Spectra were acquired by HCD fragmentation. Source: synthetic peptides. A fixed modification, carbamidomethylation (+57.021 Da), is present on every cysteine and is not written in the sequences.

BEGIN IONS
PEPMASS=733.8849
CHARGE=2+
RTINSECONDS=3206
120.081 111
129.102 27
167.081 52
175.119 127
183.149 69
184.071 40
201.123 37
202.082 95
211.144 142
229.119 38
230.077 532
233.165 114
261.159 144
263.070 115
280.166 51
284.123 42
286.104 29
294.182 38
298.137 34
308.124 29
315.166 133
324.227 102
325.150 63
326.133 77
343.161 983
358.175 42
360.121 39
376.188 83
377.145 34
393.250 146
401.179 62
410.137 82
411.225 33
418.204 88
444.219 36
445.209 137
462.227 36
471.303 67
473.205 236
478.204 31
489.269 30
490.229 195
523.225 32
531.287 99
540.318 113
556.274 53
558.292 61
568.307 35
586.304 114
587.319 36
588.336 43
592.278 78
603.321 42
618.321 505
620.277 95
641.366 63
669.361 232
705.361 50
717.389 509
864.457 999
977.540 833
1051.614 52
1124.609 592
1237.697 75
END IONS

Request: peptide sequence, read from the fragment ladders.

The precursor m/z of 733.8849 at charge 2+ translates to a neutral mass of 1465.755 Da.

For the y series, read from the C-terminus and start from water plus a proton (19.018):
y1 175.119: +156.101 = R
y3 418.204: +243.085 = perhaps D + Q, or E + N, or G + W (order unknown)
y4 531.287: +113.083 = L/I
y5 618.321: +87.034 = S
y6 717.389: +99.068 = V
y7 864.457: +147.068 = F
y8 977.540: +113.083 = L/I
y9 1124.609: +147.069 = F
y10 1237.697: +113.088 = L/I
Taking the last y ion from MH+ leaves 229.07 = perhaps D + N (order unknown)

b ladder from the N-terminus, baseline proton = 1.007:
b2 230.077: +229.070 = perhaps D + N (order unknown)
b3 343.161: +113.084 = L/I
b4 490.229: +147.068 = F

These singly charged ions give only part of the sequence: [229.070]LFLFVSL[243.085]R. L stands for leucine or isoleucine, which have the same mass.

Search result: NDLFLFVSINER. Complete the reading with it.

ND weighs 229.070, for the gap of 229.070.
NE weighs 243.086, for the gap of 243.085.
Whole peptide: calculated 1465.757 Da, measured 1465.755.

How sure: high, 99%
Fragment annotation: 175.119 = y1, 418.204 = y3, 531.287 = y4, 618.321 = y5, 717.389 = y6, 864.457 = y7, 977.540 = y8, 489.269 = y8²⁺, 1124.609 = y9, 1237.697 = y10, 230.077 = b2, 343.161 = b3, 490.229 = b4, 401.179 = y3-NH3, 325.150 = b3-H2O, 326.133 = b3-NH3, 473.205 = b4-NH3, 202.082 = a2, 315.166 = a3, 201.123 = int(SI), 229.119 = int(DL), 233.165 = int(LF-CO), 261.159 = int(LF), 376.188 = int(DLF), 120.081 = immonium F